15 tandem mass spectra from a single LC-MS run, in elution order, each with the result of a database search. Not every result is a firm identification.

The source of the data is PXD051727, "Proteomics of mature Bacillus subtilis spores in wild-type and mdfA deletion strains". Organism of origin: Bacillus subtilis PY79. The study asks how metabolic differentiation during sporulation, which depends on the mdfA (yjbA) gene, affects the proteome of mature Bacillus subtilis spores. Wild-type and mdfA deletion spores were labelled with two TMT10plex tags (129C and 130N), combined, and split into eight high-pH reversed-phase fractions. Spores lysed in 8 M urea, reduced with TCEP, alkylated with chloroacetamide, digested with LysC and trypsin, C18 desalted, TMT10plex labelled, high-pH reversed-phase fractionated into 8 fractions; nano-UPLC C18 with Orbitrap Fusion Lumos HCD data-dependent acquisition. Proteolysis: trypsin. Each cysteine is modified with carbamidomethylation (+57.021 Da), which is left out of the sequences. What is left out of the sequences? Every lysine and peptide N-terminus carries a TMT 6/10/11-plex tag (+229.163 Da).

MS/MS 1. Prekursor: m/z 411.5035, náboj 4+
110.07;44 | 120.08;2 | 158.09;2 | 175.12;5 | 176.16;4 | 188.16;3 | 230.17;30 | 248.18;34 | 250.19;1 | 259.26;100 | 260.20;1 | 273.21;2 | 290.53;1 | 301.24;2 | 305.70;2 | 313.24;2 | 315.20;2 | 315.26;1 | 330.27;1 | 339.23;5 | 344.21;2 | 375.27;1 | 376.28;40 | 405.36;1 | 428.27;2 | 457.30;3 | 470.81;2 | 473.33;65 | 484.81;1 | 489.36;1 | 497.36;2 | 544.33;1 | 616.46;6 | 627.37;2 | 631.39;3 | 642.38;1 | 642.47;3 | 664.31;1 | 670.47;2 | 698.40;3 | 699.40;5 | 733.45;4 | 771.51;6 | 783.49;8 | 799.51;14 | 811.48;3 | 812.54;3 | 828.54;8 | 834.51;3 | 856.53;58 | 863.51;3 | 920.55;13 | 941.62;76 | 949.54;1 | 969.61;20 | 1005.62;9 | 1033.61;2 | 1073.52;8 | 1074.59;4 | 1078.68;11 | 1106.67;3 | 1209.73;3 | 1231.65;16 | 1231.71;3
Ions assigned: 110.07 imm. H | 230.17 cleaved tag | 305.70 y3++ | 376.28 y1 | 473.33 y2 | 544.33 int KEG | 670.47 b2-CH4SO | 799.51 b3-CH4SO | 856.53 b4-CH4SO | 863.51 b3 | 969.61 b5-CH4SO | 1005.62 a5 | 1033.61 b5 | 1106.67 b6-CH4SO
Proposed sequence: M(+15.99)KEGIHPK (confidence 0.95)
Modifications: oxidation on M1
Monoisotopic mass: 1641.9845 Da
Mass error: +0.2 ppm
Bond coverage: 4 of 7
Measured neutral mass: 1641.985 Da
Order not fixed by the main ion series: M1-E3, G4-I5

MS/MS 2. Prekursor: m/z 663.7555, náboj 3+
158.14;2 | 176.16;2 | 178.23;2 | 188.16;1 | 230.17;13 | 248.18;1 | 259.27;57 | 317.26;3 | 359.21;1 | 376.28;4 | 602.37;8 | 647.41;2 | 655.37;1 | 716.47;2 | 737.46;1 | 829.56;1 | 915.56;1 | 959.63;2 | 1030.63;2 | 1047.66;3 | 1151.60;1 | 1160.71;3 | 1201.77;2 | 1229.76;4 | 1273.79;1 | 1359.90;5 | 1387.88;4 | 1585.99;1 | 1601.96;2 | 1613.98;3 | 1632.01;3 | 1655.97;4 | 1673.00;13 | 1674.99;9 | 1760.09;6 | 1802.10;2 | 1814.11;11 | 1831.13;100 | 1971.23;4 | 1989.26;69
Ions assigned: 230.17 cleaved tag | 359.21 b1 | 376.28 y1 | 602.37 y3 | 716.47 b2 | 829.56 b3 | 959.63 y4 | 1030.63 b5 | 1160.71 y6 | 1273.79 y7 | 1359.90 a6 | 1387.88 b6 | 1585.99 a8 | 1613.98 b8 | 1989.26 precursor
Proposed sequence: EKLSNKPEK (confidence 0.90)
Modifications: only the fixed ones
Monoisotopic mass: 1988.2442 Da
Mass error: +0.3 ppm
Bond coverage: 6 of 8
Measured neutral mass: 1988.245 Da
Order not fixed by the main ion series: S4-N5, P7-E8

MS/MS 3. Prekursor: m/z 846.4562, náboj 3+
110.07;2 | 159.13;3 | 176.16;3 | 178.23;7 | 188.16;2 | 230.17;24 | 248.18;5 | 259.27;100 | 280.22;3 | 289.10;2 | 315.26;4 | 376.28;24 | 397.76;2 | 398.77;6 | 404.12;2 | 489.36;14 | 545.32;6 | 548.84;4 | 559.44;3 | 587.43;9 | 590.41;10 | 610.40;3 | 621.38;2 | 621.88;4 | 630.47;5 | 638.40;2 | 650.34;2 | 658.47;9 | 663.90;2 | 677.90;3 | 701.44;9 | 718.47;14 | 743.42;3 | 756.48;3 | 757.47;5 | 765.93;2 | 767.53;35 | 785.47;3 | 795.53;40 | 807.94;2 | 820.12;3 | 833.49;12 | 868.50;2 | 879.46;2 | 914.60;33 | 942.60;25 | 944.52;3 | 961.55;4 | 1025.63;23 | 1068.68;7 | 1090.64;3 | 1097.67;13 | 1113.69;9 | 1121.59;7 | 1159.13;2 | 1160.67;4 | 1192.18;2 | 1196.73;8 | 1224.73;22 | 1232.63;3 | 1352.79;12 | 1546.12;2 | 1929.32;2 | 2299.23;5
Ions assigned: 110.07 imm. H | 230.17 cleaved tag | 289.10 int QC | 376.28 y1 | 404.12 int CQD | 489.36 y2 | 545.32 b5++ | 559.44 a1 | 587.43 b1 | 590.41 y3 | 630.47 a2 | 658.47 b2 | 701.44 y4-NH3 | 718.47 y4 | 767.53 a3 | 795.53 b3 | 833.49 y5 | 914.60 a4 | 942.60 b4 | 944.52 y6-NH3 | 961.55 y6 | 1025.63 b5-CH4SO | 1121.59 y7 | 1160.67 b6 | 1224.73 b7-CH4SO | 1352.79 b8-CH4SO
Proposed sequence: KAHFM(+15.99)AQQCQDQTLK (confidence 0.99)
Modifications: oxidation on M5
Monoisotopic mass: 2536.3499 Da
Mass error: -1.2 ppm
Bond coverage: 13 of 14
Measured neutral mass: 2536.347 Da
Order not fixed by the main ion series: none

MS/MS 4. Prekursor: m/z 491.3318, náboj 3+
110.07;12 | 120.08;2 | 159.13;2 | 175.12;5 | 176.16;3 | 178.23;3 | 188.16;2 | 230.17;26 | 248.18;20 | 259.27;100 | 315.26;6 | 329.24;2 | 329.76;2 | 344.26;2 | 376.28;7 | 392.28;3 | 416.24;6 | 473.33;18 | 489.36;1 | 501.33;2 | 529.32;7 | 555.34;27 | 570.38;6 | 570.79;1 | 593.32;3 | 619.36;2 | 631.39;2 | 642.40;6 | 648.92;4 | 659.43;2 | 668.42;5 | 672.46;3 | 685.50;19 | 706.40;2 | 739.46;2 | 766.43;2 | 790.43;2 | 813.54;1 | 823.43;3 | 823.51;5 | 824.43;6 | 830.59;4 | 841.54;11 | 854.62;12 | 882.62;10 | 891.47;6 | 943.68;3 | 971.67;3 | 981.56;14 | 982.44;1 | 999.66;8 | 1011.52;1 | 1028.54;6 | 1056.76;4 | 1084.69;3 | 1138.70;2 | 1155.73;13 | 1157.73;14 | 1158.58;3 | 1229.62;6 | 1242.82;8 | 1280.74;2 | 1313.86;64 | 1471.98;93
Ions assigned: 230.17 cleaved tag | 376.28 y1 | 416.24 b2 | 473.33 y2 | 501.33 a3 | 529.32 b3 | 642.40 b4 | 830.59 y3 | 943.68 y4 | 971.67 a5 | 999.66 b5 | 1056.76 y5 | 1471.98 precursor
Proposed sequence: GELIKPK (confidence 0.45) or GEIIKPK (confidence 0.45)
The sequence fits with Ile and with Leu.
Measured neutral mass: 1470.974 Da

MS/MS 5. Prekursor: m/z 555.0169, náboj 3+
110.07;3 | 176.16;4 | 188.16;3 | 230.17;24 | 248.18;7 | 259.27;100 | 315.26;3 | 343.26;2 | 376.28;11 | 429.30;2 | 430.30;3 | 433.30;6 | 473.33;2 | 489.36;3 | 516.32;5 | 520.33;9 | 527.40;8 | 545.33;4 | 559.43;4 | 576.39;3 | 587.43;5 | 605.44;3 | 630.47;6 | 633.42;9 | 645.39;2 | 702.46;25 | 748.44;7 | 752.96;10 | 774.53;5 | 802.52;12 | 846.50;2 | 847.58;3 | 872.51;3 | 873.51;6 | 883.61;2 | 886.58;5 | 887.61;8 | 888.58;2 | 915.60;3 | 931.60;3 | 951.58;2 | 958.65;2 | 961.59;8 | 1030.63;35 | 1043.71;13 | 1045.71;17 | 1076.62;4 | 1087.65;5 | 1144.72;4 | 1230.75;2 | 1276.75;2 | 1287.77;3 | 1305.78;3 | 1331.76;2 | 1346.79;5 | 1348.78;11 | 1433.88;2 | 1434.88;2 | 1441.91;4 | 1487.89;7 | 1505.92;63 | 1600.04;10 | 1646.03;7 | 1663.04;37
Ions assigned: 230.17 cleaved tag | 376.28 y1 | 433.30 y2 | 520.33 y3 | 559.43 a1 | 587.43 b1 | 633.42 y4 | 748.44 y5 | 774.53 a3 | 802.52 b3 | 887.61 a4 | 915.60 b4 | 1030.63 b5 | 1076.62 y8 | 1230.75 b7 | 1287.77 b8 | 1663.04 precursor
Proposed sequence: KTNIDLSGK (confidence 0.99)
Modifications: only the fixed ones
Monoisotopic mass: 1662.0285 Da
Mass error: +0.2 ppm
Bond coverage: 7 of 8
Measured neutral mass: 1662.029 Da
Order not fixed by the main ion series: T2-N3

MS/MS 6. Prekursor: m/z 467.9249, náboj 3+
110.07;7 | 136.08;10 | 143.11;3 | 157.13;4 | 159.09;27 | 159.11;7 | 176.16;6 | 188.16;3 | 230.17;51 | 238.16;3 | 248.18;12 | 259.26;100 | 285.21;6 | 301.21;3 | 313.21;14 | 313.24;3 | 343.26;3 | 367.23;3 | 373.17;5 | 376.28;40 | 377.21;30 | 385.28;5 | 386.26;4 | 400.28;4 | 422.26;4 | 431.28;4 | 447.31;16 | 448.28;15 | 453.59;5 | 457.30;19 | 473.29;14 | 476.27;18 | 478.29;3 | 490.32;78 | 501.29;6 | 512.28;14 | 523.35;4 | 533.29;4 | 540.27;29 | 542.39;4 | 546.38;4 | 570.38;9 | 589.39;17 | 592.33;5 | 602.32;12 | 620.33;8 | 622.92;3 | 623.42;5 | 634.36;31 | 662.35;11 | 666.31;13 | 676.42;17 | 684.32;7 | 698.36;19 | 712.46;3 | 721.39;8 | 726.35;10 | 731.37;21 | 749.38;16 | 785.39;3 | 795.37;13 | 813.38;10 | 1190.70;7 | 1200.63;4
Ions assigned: 136.08 imm. Y | 159.09 imm. W | 230.17 cleaved tag | 376.28 y1 | 377.21 b1 | 473.29 y2-NH3 | 476.27 b2-CH4SO | 490.32 y2 | 512.28 a2 | 540.27 b2 | 589.39 y3 | 662.35 b3-CH4SO | 676.42 y4 | 698.36 a3 | 726.35 b3 | 749.38 b4-CH4SO | 785.39 a4 | 795.37 b4-H2O | 813.38 b4
Proposed sequence: M(+15.99)YWSVNK (confidence 0.99)
Modifications: oxidation on M1
Monoisotopic mass: 1400.7528 Da
Mass error: +0.0 ppm
Bond coverage: 6 of 6
Measured neutral mass: 1400.753 Da
Order not fixed by the main ion series: none

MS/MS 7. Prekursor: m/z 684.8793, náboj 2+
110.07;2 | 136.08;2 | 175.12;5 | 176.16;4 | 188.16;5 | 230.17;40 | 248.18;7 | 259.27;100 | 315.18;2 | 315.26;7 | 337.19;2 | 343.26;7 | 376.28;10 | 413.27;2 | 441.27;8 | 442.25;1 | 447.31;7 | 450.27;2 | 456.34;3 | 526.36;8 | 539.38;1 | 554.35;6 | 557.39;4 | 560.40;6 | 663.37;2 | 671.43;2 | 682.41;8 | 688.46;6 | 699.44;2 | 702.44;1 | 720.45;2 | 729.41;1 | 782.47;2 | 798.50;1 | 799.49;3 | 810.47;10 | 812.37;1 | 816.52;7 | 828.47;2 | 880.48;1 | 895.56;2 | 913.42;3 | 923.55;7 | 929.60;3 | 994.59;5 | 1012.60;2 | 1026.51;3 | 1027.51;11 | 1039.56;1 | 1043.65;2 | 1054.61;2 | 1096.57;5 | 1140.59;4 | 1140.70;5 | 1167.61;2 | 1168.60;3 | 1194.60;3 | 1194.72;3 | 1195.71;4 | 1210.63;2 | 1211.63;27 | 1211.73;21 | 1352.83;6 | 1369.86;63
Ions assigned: 136.08 imm. Y | 175.12 y1 | 230.17 cleaved tag | 315.26 a1 | 343.26 b1 | 456.34 b2 | 539.38 b3-H2O | 557.39 b3 | 702.44 b4-H2O | 720.45 b4 | 812.37 y7 | 880.48 b5 | 913.42 y8 | 1026.51 y9
Proposed sequence: ILTYCTGGVR (confidence 0.90)
Modifications: only the fixed ones
Monoisotopic mass: 1367.7434 Da
Mass error: +0.5 ppm
Bond coverage: 6 of 9
Measured neutral mass: 1367.744 Da
Order not fixed by the main ion series: T6-V9

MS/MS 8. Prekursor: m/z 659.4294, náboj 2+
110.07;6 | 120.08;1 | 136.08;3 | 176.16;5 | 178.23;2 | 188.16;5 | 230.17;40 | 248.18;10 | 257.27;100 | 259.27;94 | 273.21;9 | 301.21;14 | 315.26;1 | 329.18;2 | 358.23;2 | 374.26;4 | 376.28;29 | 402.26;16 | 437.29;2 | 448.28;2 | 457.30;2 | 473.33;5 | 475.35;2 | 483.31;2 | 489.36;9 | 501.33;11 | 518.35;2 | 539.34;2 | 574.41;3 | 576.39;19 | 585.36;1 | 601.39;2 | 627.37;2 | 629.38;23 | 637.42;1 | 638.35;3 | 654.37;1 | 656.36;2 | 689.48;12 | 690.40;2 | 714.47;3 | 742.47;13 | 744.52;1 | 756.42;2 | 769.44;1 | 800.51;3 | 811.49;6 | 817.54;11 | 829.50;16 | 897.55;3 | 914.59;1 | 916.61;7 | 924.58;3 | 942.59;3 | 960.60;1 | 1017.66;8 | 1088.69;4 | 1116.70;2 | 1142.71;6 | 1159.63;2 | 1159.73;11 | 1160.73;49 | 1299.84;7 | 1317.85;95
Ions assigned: 230.17 cleaved tag | 273.21 a1 | 301.21 b1 | 329.18 int TVQ | 374.26 a2 | 376.28 y1 | 402.26 b2 | 473.33 a3 | 483.31 b3-H2O | 489.36 y2 | 501.33 b3 | 576.39 y3 | 601.39 a4 | 629.38 b4 | 689.48 y4 | 714.47 a5 | 742.47 b5 | 800.51 y5-NH3 | 811.49 b6-H2O | 817.54 y5 | 829.50 b6 | 914.59 a7 | 916.61 y6 | 924.58 b7-H2O | 942.59 b7 | 1017.66 y7 | 1317.85 precursor
Proposed sequence: ATVQLSIK (confidence 0.99)
Modifications: only the fixed ones
Monoisotopic mass: 1316.8433 Da
Mass error: +0.7 ppm
Bond coverage: 7 of 7
Measured neutral mass: 1316.844 Da
Order not fixed by the main ion series: none

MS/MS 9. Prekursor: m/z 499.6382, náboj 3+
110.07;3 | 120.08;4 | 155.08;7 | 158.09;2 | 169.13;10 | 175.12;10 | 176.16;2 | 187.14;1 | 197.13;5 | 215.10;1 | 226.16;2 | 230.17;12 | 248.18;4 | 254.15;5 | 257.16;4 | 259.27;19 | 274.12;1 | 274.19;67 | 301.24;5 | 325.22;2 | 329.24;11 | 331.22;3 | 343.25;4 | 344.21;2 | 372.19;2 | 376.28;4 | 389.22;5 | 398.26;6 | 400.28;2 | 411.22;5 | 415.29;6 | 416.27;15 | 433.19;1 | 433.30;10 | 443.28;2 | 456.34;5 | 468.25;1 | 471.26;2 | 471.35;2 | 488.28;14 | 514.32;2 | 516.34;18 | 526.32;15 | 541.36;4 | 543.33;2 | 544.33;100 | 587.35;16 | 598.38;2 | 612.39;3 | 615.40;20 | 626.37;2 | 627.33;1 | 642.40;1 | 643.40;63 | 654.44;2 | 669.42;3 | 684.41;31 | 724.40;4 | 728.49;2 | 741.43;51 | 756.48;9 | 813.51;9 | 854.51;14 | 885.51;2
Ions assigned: 155.08 int GP | 158.09 y1-NH3 | 169.13 int PV-CO | 175.12 y1 | 197.13 int PV | 215.10 int VD | 230.17 cleaved tag | 254.15 int GPV | 257.16 y2-NH3 | 274.19 y2 | 301.24 a1 | 329.24 b1 | 372.19 y3-NH3 | 389.22 y3 | 398.26 b2-H2O | 411.22 int PVVD | 416.27 b2 | 471.26 y4-NH3 | 488.28 y4 | 516.34 a3 | 526.32 b3-H2O | 544.33 b3 | 587.35 y5 | 615.40 a4 | 626.37 b4-NH3 | 643.40 b4 | 684.41 y6 | 724.40 y7-NH3 | 728.49 a5 | 741.43 y7 | 756.48 b5 | 813.51 b6 | 854.51 y8
Proposed sequence: VSQVLGPVVDVR (confidence 0.99)
Modifications: only the fixed ones
Monoisotopic mass: 1495.8925 Da
Mass error: +0.2 ppm
Bond coverage: 11 of 11
Measured neutral mass: 1495.893 Da
Order not fixed by the main ion series: none

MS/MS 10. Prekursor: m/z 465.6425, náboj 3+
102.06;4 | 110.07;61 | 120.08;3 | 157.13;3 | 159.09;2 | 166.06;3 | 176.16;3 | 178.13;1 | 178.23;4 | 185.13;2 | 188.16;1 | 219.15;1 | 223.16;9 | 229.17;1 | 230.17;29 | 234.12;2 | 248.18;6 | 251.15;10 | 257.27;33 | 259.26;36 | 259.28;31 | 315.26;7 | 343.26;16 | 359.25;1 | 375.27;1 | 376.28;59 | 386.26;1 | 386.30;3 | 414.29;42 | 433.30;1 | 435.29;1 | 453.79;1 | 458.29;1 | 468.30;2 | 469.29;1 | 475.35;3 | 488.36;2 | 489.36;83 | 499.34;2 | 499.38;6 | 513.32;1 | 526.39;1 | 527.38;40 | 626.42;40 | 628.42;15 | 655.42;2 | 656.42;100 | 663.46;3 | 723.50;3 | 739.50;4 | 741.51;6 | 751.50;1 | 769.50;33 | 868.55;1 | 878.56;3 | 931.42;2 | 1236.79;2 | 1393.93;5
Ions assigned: 102.06 imm. E | 110.07 imm. H | 157.13 int AI-CO | 185.13 int AI | 223.16 int LH-CO | 230.17 cleaved tag | 251.15 int LH | 315.26 a1 | 343.26 b1 | 359.25 y1-NH3 | 376.28 y1 | 386.30 a2 | 414.29 b2 | 453.79 b6++ | 489.36 y2 | 499.38 a3 | 527.38 b3 | 626.42 y3 | 628.42 a4 | 656.42 b4 | 739.50 y4 | 741.51 a5 | 751.50 b5-H2O | 769.50 b5 | 868.55 y5
Proposed sequence: IAIELHLK (confidence 0.99)
Modifications: only the fixed ones
Monoisotopic mass: 1393.9063 Da
Mass error: -0.4 ppm
Bond coverage: 7 of 7
Measured neutral mass: 1393.906 Da
Order not fixed by the main ion series: none

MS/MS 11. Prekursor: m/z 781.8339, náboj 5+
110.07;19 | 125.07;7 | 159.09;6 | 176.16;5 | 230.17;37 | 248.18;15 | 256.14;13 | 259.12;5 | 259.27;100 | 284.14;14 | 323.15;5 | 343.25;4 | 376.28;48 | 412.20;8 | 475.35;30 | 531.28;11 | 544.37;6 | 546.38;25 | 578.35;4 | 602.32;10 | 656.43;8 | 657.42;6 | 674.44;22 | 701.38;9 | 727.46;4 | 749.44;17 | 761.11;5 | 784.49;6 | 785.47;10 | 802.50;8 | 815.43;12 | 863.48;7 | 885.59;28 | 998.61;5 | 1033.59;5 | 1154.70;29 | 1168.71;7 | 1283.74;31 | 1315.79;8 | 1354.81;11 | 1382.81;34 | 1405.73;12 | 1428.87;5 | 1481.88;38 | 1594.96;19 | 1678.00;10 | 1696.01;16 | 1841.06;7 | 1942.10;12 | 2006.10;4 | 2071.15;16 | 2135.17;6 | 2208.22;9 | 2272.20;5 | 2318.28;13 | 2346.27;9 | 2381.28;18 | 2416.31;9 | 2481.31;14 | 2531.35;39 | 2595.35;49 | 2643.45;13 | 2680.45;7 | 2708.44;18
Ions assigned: 110.07 imm. H | 159.09 imm. W | 230.17 cleaved tag | 256.14 int PW-CO | 284.14 int PW | 323.15 int HAN | 376.28 y1 | 412.20 int PWQ | 475.35 y2 | 546.38 y3 | 656.43 y4-H2O | 657.42 y4-NH3 | 674.44 y4 | 785.47 y5-NH3 | 802.50 y5 | 885.59 b4 | 1154.70 b7 | 1283.74 b8 | 1354.81 a9 | 1382.81 b9 | 1481.88 b10 | 1594.96 b11 | 1678.00 b12-H2O | 1696.01 b12 | 1841.06 b13-H2O | 1942.10 b14-CH4SO | 2006.10 b14 | 2071.15 b15-CH4SO | 2135.17 b15 | 2208.22 b16-CH4SO | 2272.20 b16 | 2416.31 b18-CH4SO | 2643.45 b20-CH4SO
Proposed sequence: ANLKPGDEVVITYM(+15.99)EHHANIIPWQQAVK (confidence 0.99)
Modifications: oxidation on M14
Monoisotopic mass: 3904.1278 Da
Mass error: +1.4 ppm
Bond coverage: 15 of 27
Measured neutral mass: 3904.133 Da
Order not fixed by the main ion series: A1-K4, P5-D7, Y13-M14, H17-W23
Further peaks fit a co-eluting peptide: WDAVNPFEK, 2+, precursor 782.43. Ions: 531.28 b2 | 602.32 b3 | 701.38 b4 | 749.44 y4 | 815.43 b5 | 863.48 y5 | 1033.59 y7

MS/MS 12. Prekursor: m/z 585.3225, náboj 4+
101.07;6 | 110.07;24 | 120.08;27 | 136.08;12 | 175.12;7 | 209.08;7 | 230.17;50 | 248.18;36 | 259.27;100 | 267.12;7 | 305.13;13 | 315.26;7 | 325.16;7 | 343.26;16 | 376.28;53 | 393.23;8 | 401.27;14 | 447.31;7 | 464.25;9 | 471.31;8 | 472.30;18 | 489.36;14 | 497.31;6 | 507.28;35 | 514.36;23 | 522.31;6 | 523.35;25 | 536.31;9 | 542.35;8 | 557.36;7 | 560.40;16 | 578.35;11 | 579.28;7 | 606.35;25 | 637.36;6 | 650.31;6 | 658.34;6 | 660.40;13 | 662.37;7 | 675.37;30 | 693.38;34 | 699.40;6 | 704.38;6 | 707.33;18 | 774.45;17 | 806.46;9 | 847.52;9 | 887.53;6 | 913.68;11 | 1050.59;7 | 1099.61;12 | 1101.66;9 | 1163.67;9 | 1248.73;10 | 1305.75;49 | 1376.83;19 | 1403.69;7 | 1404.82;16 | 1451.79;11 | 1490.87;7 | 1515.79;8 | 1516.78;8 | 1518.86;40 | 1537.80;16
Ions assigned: 101.07 imm. Q | 110.07 imm. H | 120.08 imm. F | 136.08 imm. Y | 230.17 cleaved tag | 376.28 y1 | 393.23 b1 | 507.28 b2 | 523.35 y2 | 578.35 a3 | 606.35 b3 | 660.40 y3 | 675.37 b4-H2O | 693.38 b4 | 774.45 y4 | 806.46 b5 | 887.53 y5 | 1099.61 y7-CH4SO | 1515.79 y10-NH3
Proposed sequence: YNVSLQQLM(+15.99)ELNHFK (confidence 0.99)
Modifications: oxidation on M9
Monoisotopic mass: 2337.2557 Da
Mass error: +2.2 ppm
Bond coverage: 10 of 14
Measured neutral mass: 2337.261 Da
Order not fixed by the main ion series: Q6-E10

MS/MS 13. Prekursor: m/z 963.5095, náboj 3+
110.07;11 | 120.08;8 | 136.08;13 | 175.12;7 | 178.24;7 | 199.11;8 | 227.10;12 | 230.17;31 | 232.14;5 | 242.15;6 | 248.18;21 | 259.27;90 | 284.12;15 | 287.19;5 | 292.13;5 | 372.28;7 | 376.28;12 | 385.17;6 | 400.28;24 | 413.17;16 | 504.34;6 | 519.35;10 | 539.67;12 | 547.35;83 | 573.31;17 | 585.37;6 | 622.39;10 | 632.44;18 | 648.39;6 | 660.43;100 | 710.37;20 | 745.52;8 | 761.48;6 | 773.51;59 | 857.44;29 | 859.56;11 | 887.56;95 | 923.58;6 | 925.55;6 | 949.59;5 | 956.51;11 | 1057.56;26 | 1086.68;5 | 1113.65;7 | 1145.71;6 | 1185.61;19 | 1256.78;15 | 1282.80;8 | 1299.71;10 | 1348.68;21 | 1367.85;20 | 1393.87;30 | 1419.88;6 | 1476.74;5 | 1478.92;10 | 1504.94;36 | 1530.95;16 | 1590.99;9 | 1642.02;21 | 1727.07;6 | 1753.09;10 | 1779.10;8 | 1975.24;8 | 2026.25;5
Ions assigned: 110.07 imm. H | 120.08 imm. F | 136.08 imm. Y | 175.12 y1 | 199.11 int PE-CO | 227.10 int PE | 230.17 cleaved tag | 232.14 y2 | 242.15 int LQ | 284.12 int PEG | 287.19 b1 | 292.13 int QY | 372.28 a2 | 400.28 b2 | 413.17 int PEGE | 519.35 a3 | 547.35 b3 | 573.31 y5 | 632.44 a4 | 660.43 b4 | 710.37 y6 | 745.52 a5 | 773.51 b5 | 857.44 y7 | 859.56 a6 | 887.56 b6 | 956.51 y8 | 1057.56 y9 | 1113.65 b8 | 1185.61 y10 | 1299.71 b10 | 1348.68 y11 | 1476.74 y12
Proposed sequence: GLFIINPEGELQYQTVFHNNIGR (confidence 0.99)
Modifications: only the fixed ones
Monoisotopic mass: 2887.5184 Da
Mass error: -4.0 ppm
Bond coverage: 18 of 22
Measured neutral mass: 2887.507 Da
Order not fixed by the main ion series: P7-E8, G9-E10, N19-I21

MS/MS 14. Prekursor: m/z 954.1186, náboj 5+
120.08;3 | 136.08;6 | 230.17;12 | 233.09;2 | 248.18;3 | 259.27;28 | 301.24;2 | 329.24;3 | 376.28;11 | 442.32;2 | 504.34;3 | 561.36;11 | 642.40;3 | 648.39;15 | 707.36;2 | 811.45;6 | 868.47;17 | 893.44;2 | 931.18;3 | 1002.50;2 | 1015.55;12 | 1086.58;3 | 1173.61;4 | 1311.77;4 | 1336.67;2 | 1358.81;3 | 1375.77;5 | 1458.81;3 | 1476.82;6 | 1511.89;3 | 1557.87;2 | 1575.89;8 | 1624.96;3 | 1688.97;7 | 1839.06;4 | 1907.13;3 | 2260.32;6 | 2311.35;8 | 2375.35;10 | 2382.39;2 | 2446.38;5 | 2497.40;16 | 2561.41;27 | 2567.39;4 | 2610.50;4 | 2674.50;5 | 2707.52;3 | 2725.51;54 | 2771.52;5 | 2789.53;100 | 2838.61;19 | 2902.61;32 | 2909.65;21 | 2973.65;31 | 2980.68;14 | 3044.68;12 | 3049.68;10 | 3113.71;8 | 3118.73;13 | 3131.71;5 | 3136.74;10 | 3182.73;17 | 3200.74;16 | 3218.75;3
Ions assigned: 120.08 imm. F | 136.08 imm. Y | 230.17 cleaved tag | 301.24 a1 | 329.24 b1 | 376.28 y1 | 442.32 b2 | 504.34 y2 | 561.36 y3 | 642.40 b4 | 648.39 y4 | 811.45 y5 | 868.47 y6 | 1015.55 y7 | 1086.58 y8 | 1173.61 y9 | 1311.77 b9-CH4SO | 1336.67 y10 | 1375.77 b9 | 1458.81 b10-H2O | 1476.82 b10 | 1511.89 b11-CH4SO | 1557.87 b11-H2O | 1575.89 b11 | 1688.97 b12 | 1839.06 b14-CH4SO | 2260.32 b15 | 2311.35 b16-CH4SO | 2375.35 b16 | 2382.39 b17-CH4SO | 2446.38 b17 | 2497.40 b18-CH4SO | 2561.41 b18 | 2610.50 b19-CH4SO | 2674.50 b19 | 2725.51 b20-CH4SO | 2771.52 b20-H2O | 2789.53 b20 | 2838.61 b21-CH4SO | 2902.61 b21 | 2909.65 b22-CH4SO | 2973.65 b22 | 2980.68 b23-CH4SO | 3044.68 b23 | 3113.71 b24-H2O | 3131.71 b24 | 3200.74 b25-H2O | 3218.75 b25
Proposed sequence: VIAEM(+15.99)GGKDTVLVDKDADLDLAASSIVYSAFGYSGQK (confidence 0.99)
Modifications: oxidation on M5
Monoisotopic mass: 4765.5547 Da
Mass error: +0.4 ppm
Bond coverage: 28 of 36
Measured neutral mass: 4765.557 Da
Order not fixed by the main ion series: A3-E4, M5-D9, V13-K15, I26-V27

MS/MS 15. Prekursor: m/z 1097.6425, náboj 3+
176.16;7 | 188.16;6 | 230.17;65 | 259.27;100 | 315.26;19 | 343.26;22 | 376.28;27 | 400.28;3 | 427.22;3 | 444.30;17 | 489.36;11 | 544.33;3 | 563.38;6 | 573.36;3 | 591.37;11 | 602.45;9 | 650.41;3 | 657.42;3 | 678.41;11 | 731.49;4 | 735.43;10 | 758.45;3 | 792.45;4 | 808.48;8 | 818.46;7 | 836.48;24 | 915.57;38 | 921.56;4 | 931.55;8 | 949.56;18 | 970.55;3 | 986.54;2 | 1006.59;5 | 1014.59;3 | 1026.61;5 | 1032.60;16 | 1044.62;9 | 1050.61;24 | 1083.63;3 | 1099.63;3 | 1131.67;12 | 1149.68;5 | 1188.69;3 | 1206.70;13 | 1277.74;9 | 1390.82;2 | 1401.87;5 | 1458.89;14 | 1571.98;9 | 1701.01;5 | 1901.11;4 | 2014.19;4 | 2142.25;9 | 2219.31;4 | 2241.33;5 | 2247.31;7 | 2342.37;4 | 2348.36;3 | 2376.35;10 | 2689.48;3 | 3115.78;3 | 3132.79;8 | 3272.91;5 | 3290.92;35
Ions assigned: 230.17 cleaved tag | 315.26 a1 | 343.26 b1 | 376.28 y1 | 427.22 int PSEL | 444.30 b2 | 489.36 y2 | 544.33 int GKE | 563.38 a3 | 573.36 b3-H2O | 591.37 b3 | 602.45 y3 | 650.41 a4 | 657.42 int ELGK | 678.41 b4 | 731.49 y4 | 735.43 b5 | 808.48 a6 | 818.46 b6-H2O | 836.48 b6 | 915.57 y6 | 921.56 a7 | 931.55 b7-H2O | 949.56 b7 | 1026.61 y7-H2O | 1032.60 b8-H2O | 1044.62 y7 | 1050.61 b8 | 1131.67 b9-H2O | 1149.68 b9 | 1188.69 b19++ | 1206.70 b10 | 1277.74 b11 | 1390.82 b12 | 1401.87 y8 | 1458.89 y9 | 1571.98 y10 | 1701.01 y11 | 1901.11 y13 | 2014.19 y14 | 2142.25 y16 | 2219.31 a18 | 2241.33 y17 | 2247.31 b18 | 2342.37 y18 | 2348.36 a19 | 2376.35 b19 | 2689.48 b22 | 3290.92 precursor
Proposed sequence: ITFSGTLTVGALAEELGKEPSELIK (confidence 0.50) or ITFSGTLTVGALAEELGKEPSEIIK (confidence 0.50)
The sequence fits with Ile and with Leu.
Measured neutral mass: 3289.906 Da